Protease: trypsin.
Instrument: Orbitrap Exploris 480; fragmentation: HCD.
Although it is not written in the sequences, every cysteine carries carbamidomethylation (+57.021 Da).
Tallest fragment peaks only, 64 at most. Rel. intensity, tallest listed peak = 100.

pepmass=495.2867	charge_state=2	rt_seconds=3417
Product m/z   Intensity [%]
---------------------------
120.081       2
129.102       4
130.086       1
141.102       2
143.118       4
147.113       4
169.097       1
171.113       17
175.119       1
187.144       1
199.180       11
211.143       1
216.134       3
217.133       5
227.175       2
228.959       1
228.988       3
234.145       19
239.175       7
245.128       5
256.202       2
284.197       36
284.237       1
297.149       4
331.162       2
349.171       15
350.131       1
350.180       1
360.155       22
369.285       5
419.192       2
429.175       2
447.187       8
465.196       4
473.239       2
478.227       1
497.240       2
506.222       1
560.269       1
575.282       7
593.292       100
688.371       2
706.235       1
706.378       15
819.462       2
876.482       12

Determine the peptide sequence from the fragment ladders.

The 2+ precursor at m/z 495.2867 corresponds to a neutral mass of 988.559 Da.

Reading the y ions from the C-terminus, with water plus a proton (19.018) as the start:
y1 147.113: +128.095 = K
y2 234.145: +87.032 = S
y3 349.171: +115.026 = D
y5 593.292: +244.121 = possibly F + P, or L/I + M (order not shown)
y6 706.378: +113.086 = L/I
y7 819.462: +113.084 = L/I
y8 876.482: +57.020 = G
Interval from the last y ion to the full peptide (MH+): 113.08 = L/I

b series read N-terminus first; origin at a proton (1.007):
b2 171.113: +170.106 = possibly A + V, or G + L/I (order not shown)
b3 284.197: +113.084 = L/I

Together the steps give LGLL(244.121 Da)DSK, with each open stretch written as its mass. Each L may be isoleucine.

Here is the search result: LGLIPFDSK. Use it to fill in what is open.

PF weighs 244.121, for the gap of 244.121.
Peptide mass: 988.559 Da (calculated).

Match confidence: 0.99
Interpreted peaks:
147.113: y1
234.145: y2
349.171: y3
593.292: y5
297.149: y5^2+
706.378: y6
819.462: y7
876.482: y8
171.113: b2
284.197: b3
129.102: y1-18
130.086: y1-17
216.134: y2-18
331.162: y3-18
478.227: y4-18
575.282: y5-18
688.371: y6-18
143.118: a2
256.202: a3
199.180: int LI-28
211.143: int IP
217.133: int PF-28
227.175: int LI
245.128: int PF
360.155: int PFD
447.187: int PFDS
473.239: int IPFD
120.081: imm. F